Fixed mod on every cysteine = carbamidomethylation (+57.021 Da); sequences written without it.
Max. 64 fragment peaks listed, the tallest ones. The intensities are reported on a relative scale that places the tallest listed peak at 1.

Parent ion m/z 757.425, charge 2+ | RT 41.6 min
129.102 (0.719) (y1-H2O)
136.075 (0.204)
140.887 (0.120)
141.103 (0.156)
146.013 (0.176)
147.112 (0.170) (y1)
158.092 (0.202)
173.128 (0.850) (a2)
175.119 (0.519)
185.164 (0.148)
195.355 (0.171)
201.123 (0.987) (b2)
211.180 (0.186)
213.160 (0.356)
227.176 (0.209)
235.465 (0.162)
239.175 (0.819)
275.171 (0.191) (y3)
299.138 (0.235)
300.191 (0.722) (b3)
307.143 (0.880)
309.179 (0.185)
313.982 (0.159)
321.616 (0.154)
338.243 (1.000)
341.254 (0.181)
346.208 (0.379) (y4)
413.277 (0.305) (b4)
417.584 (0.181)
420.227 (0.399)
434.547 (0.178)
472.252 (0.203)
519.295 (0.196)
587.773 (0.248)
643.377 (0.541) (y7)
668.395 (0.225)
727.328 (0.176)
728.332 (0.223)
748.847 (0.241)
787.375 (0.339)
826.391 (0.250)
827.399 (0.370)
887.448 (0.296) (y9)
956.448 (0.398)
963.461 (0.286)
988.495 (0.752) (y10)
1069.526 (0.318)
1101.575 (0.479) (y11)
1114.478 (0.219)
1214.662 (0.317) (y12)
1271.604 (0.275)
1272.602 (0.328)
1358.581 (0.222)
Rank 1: TVVLLTDEPSLAAGK, high, 99%
Modified residues: none
Theoretical neutral mass: 1512.8399 Da
Cleavages seen: 9 of 14
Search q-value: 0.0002
Source protein: Cytochrome c, class I (Fjoh_2538, A5FGW1)
Order taken from the database: T1-V2, D7-E8, P9-L11, A13-G14

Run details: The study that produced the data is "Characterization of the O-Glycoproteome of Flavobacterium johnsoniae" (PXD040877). The sample under study is from Flavobacterium johnsoniae UW101. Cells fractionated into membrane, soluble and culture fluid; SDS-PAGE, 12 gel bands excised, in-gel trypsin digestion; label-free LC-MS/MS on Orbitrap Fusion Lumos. Conditions of this sample: strain: UW101; extract: SDS-PAGE gel bands, trypsin digest. Protease: trypsin. Instrument: Orbitrap Fusion Lumos.